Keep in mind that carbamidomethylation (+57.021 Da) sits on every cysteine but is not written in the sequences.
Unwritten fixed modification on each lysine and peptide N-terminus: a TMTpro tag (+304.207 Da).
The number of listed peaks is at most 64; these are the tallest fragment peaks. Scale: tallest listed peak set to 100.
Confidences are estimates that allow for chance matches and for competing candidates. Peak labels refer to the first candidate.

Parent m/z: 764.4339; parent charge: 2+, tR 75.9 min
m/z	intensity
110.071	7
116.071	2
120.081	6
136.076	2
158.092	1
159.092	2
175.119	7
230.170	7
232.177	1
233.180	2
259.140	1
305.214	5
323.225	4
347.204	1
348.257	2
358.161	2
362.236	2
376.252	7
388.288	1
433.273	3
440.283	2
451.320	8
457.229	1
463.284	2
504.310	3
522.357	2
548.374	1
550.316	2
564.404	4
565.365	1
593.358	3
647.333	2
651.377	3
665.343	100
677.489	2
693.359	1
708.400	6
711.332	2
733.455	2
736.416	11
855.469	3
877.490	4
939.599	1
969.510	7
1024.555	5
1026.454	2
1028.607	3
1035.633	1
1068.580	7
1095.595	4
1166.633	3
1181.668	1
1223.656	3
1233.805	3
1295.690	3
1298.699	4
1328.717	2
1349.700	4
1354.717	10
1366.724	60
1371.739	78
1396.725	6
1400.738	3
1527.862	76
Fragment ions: 175.119 y1; 347.204 y3; 877.490 y8; 1024.555 y9; 1095.595 y10; 1166.633 y11; 362.236 b1; 433.273 b2; 504.310 b3; 651.377 b4; 708.400 b5; 855.469 b6; 969.510 b7; 1068.580 b8; 1181.668 b9; 158.092 y1-NH3; 259.140 y2-NH3; 1527.862 parent; 120.081 imm F; 305.214 whole tag
Best candidate: GAAFGFNVIATR
P(correct): 0.90
Modified residues: only the fixed ones
Elemental formula: C64[13C]7H111N17[15N]2O18
Precursor mass error: +0.2 ppm
Matched intensity: 29%
Backbone bonds with an ion: 10 of 11
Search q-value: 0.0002
Order not fixed by the main ion series: A10-T11

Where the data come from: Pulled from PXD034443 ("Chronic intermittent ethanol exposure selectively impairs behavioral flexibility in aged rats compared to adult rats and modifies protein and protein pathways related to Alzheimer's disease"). The sample derives from Rattus norvegicus. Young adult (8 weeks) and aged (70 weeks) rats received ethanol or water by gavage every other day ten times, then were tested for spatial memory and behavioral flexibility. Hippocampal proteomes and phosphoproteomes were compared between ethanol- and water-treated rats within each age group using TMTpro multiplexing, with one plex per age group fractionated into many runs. Protease: trypsin. Source instrument: Q Exactive HF.